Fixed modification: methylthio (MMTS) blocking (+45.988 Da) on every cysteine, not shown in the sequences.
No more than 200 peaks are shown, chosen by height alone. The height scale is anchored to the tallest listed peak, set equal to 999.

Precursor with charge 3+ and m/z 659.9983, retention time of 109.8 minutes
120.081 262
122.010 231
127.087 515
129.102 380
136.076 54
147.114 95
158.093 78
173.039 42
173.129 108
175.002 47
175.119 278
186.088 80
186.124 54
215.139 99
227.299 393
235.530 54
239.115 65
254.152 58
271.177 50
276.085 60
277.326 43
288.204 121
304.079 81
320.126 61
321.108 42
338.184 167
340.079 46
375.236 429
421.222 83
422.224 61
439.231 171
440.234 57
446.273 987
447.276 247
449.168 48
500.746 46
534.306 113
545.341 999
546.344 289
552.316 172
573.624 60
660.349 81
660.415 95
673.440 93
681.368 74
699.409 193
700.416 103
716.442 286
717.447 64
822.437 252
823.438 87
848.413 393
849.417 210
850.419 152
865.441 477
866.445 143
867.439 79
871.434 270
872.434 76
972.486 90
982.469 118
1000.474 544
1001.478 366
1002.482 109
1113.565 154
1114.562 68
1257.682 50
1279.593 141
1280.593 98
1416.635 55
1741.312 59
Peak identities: imm F = 120.081, y1-NH3 = 158.093, a2 = 173.129, y1 = 175.119, internal TL = 215.139, internal HT = 239.115, y2-NH3 = 271.177, y2 = 288.204, internal FGD = 320.126, internal CK[+43.0058] = 321.108, b3 = 338.184, y3 = 375.236, b4-H2O = 421.222, b4 = 439.231, b4 iso1 = 440.234, y4 = 446.273, y4 iso1 = 447.276, internal FGDE = 449.168, b9(2+) = 500.746, b5-H2O = 534.306, y5 = 545.341, y5 iso1 = 546.344, b5 = 552.316, b6-H2O = 681.368, y6 = 716.442, y6 iso1 = 717.447, y7-NH3 = 848.413, y7-NH3 iso1 = 849.417, y7-NH3 iso2 = 850.419, y7 = 865.441, y7 iso1 = 866.445, b8 = 871.434, b8 iso1 = 872.434, a9 = 972.486, b9-H2O = 982.469, b9 = 1000.474, b9 iso1 = 1001.478, b9 iso2 = 1002.482, b10 = 1113.565, b10 iso1 = 1114.562, b12-NH3 = 1416.635
Suggested sequence: SLHTLFGDELCK[+43.0058]VASLR
Chance of being right: 90%
Modified residues: carbamylation on K12 | Calculated monoisotopic mass: 1976.9812 Da | Error: -4.1 ppm | Matched intensity: 70% | Cleavages seen: 12 of 16 | Source protein: Albumin (ALB, P02769) | Measured neutral mass: 1976.973 Da | Residues whose order the peaks leave open: S1-H3, F6-D8

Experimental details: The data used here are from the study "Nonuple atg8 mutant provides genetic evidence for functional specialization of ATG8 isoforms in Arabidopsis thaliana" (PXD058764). The sample analysed here came from Arabidopsis thaliana. Conditions of this sample: strain: Col-0; material: seedlings, 7-day-old; extract: streptavidin pull-down of biotinylated proteins, on-bead trypsin digest. The enzyme used for digestion was trypsin. Peptides were fragmented with HCD and the spectra were recorded on Orbitrap Exploris 480.